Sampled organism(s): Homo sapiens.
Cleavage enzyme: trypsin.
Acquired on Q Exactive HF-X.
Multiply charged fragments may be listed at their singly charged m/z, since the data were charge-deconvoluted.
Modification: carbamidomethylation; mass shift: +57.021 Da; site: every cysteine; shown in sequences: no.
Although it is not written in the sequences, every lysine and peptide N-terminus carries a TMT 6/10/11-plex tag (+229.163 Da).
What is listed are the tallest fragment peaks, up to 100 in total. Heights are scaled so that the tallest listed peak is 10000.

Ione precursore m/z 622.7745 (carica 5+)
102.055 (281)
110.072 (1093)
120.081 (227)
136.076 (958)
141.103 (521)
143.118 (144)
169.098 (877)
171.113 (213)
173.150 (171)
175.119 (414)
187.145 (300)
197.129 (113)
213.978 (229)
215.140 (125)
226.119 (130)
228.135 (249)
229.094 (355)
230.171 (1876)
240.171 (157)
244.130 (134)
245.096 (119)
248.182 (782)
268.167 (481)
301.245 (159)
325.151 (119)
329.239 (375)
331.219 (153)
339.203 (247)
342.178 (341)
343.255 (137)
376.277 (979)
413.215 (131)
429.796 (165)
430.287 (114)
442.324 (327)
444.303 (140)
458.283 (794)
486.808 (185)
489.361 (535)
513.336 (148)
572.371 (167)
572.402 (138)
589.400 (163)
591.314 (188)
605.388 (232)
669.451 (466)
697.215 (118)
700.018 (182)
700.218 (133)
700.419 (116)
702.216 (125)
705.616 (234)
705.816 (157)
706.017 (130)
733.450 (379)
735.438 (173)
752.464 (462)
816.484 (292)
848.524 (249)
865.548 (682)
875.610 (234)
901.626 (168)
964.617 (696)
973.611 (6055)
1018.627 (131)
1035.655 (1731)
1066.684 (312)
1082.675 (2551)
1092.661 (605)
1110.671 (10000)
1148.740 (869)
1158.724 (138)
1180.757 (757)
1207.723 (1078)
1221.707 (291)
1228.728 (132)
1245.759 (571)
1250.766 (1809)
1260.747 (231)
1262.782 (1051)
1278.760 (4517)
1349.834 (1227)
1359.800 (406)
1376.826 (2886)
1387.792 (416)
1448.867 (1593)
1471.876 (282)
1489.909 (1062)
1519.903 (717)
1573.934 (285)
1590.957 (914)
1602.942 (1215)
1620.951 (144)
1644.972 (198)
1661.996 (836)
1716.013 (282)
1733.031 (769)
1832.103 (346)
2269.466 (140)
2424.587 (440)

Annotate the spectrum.
175.12 [y1], 589.40 [y3], 752.46 [y4], 865.55 [y5], 964.62 [y6], 1035.66 [y7], 1148.74 [y8], 1262.78 [y9], 1376.83 [y10], 1489.91 [y11], 1590.96 [y12], 1662.00 [y13], 1733.03 [y14], 1832.10 [y15], 331.22 [b1], 444.30 [b2], 429.80 [b4(2+)], 973.61 [b5], 1110.67 [b6], 1207.72 [b7], 1278.76 [b8], 1448.87 [b10], 1519.90 [b11], 1620.95 [b12], 572.37 [y3-NH3], 735.44 [y4-NH3], 848.52 [y5-NH3], 1018.63 [y7-NH3], 1245.76 [y9-NH3], 1573.93 [y12-NH3], 1644.97 [y13-NH3], 1092.66 [b6-H2O], 1260.75 [b8-H2O], 1602.94 [b12-H2O], 1716.01 [b13-H2O], 1082.68 [a6], 1250.77 [a8], 141.10 [internal PA-CO], 143.12 [internal LG-CO], 169.10 [internal PA], 171.11 [internal LG], 187.15 [internal TL-CO], 197.13 [internal TL-H2O], 215.14 [internal TL], 226.12 [internal AAT-H2O], 228.14 [internal LN], 229.09 [internal NN], 244.13 [internal AAT], 268.17 [internal PAV], 339.20 [internal PAVA], 342.18 [internal LNN], 413.22 [internal NNLA], 110.07 [imm. H], 136.08 [imm. Y], 230.17 [cleaved tag]

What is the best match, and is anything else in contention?
1) TLGKDHPAVAATLNNLAVLYGKR (prob. 0.99)

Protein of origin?
Kinesin light chain 1 (KLC1, Q07866), residues 288 to 310 (not unique: other genes encoding it, 1).

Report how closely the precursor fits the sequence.
The computed m/z is 622.7749; the error is therefore -0.6 ppm.